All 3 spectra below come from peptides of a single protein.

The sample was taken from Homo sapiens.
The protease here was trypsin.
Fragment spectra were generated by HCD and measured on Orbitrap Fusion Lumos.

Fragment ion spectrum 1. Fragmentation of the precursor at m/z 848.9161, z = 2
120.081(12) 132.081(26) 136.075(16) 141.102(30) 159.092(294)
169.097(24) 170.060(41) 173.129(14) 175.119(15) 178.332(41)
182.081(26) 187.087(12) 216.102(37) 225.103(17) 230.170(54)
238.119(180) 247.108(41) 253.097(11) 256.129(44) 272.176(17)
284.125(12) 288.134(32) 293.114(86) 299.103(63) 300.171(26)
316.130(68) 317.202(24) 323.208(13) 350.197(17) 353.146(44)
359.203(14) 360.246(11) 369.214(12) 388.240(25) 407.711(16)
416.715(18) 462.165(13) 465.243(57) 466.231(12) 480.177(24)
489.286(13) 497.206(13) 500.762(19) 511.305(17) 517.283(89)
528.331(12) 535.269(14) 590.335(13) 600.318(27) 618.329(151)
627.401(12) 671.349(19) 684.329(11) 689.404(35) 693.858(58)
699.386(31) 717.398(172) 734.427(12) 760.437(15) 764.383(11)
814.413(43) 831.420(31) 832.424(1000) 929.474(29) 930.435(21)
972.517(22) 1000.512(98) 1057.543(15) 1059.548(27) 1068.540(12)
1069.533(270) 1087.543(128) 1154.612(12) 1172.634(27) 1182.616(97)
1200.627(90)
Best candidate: (+229.16)-SAETVDPASLWEY
How sure: 99%
What each peak is:
imm Y: 136.08
int PA-CO: 141.10
imm W: 159.09
int PA: 169.10
y1: 182.08
whole tag: 230.17
int PAS-H2O: 238.12
int PAS: 256.13
int LW-CO: 272.18
int DPA: 284.13
int WE-CO: 288.13
y2-H2O: 293.11
int LW: 300.17
int WE: 316.13
b1: 317.20
a2: 360.25
int PASL: 369.21
b2: 388.24
a3: 489.29
y3: 497.21
b3: 517.28
a4: 590.34
b4-H2O: 600.32
b4: 618.33
a5: 689.40
b5-H2O: 699.39
b5: 717.40
b6-H2O: 814.41
b6: 832.42
b7: 929.47
a8: 972.52
b8: 1000.51
a9: 1059.55
b9-H2O: 1069.53
b9: 1087.54
a10: 1172.63
b10-H2O: 1182.62
b10: 1200.63

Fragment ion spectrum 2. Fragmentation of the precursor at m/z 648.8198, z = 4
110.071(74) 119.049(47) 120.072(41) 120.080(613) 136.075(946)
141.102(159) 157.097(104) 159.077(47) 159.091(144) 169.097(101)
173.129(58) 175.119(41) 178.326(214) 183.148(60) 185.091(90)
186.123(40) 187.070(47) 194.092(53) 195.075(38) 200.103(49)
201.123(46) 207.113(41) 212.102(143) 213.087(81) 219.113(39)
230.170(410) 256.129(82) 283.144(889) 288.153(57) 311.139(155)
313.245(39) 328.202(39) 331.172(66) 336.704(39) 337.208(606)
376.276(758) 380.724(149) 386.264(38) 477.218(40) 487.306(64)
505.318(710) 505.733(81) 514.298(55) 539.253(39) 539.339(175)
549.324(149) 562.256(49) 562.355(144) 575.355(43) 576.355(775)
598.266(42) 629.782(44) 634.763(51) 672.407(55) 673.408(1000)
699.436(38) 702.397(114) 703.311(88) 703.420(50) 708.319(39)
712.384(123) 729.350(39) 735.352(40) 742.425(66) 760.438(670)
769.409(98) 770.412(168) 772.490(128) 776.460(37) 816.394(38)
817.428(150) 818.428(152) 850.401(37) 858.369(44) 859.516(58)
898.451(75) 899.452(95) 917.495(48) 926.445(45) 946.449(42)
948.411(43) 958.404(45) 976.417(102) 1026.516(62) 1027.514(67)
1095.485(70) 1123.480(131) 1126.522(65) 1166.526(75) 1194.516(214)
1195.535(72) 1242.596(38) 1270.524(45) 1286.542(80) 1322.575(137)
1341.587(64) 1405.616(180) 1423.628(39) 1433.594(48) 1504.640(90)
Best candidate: YFGGTEDRLSC(+57.02)FAQTVSPAEK(+229.16)
How sure: 99%
What each peak is:
imm F: 120.08
imm Y: 136.08
int PA-CO: 141.10
int SP-CO: 157.10
int GT: 159.08
int PA: 169.10
int LS-CO: 173.13
int SP: 185.09
int AQ: 200.10
int LS: 201.12
int FA: 219.11
whole tag: 230.17
int SPA: 256.13
a2: 283.14
int TVS: 288.15
b2: 311.14
y4-H2O++: 328.20
y4++: 337.21
y1: 376.28
y5++: 380.72
y2-H2O: 487.31
y2: 505.32
y3: 576.36
y4: 673.41
y5-H2O: 742.43
y5: 760.44
y6: 859.52
b10: 1126.52
b11: 1286.54
b13: 1504.64

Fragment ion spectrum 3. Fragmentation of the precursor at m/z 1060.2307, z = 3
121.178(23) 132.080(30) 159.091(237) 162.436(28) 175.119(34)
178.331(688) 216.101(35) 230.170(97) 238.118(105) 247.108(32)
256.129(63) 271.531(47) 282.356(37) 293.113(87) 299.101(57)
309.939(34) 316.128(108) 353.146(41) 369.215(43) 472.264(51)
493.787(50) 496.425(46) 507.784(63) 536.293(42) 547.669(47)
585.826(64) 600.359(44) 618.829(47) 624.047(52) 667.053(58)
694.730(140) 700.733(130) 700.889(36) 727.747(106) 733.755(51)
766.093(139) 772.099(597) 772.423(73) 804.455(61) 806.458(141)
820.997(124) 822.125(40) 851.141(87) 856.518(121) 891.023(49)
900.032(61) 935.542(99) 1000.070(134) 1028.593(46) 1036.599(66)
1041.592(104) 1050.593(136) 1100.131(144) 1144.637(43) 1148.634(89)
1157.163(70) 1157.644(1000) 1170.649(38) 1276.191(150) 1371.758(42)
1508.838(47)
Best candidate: YLK(+229.16)GDHAGVLK(+229.16)ASAETVDPASLWEY
How sure: 99%
What each peak is:
imm W: 159.09
whole tag: 230.17
int PAS-H2O: 238.12
int PAS: 256.13
y2-H2O: 293.11
int WE: 316.13
int PASL: 369.22
b6++: 472.26
b7++: 507.78
b8++: 536.29
b9++: 585.83
b5: 806.46
b11++: 821.00
b12++: 856.52
b13-H2O++: 891.02
b13++: 900.03
b14++: 935.54
b15++: 1000.07
b16-H2O++: 1041.59
b16++: 1050.59
b17++: 1100.13
b18-H2O++: 1148.63
b18++: 1157.64
b9: 1170.65
b21-H2O++: 1276.19

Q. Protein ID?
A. Fascin (FSCN1, Q16658).

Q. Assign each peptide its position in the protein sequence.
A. YFGGTEDRLSCFAQTVSPAEK (111-131), YLKGDHAGVLKASAETVDPASLWEY (469-493), SAETVDPASLWEY (481-493).

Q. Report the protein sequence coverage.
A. Coverage by residue: 46 of 493 (9%).